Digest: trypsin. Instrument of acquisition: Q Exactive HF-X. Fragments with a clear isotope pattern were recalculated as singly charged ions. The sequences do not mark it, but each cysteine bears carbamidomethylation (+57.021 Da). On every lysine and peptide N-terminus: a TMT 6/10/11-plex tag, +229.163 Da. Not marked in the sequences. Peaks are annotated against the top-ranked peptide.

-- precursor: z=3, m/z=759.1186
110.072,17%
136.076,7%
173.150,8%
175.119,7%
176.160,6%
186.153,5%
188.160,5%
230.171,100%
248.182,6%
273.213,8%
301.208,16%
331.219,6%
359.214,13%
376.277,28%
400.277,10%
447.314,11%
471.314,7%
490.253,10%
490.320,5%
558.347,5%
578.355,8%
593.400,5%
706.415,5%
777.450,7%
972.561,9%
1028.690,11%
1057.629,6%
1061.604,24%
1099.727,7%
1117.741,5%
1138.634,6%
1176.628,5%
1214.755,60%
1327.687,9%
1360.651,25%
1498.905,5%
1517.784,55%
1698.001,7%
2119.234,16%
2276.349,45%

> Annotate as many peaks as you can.
376.277: y1
447.314: y2
578.355: y3
706.415: y4
777.450: y5
1061.604: y8
1176.628: y9
301.208: b1
400.277: b2
471.314: b3
558.347: b4
1028.690: b6
1099.727: b7
1214.755: b8
1498.905: b11
1698.001: b13
273.213: a1
230.171: whole tag

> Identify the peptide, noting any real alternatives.
AVASLKAN[+0.9840]GVQAQMAK
Estimated confidence: 0.99

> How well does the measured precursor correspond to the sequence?
The mass error is +0.1 ppm, as the calculated m/z is 759.1186.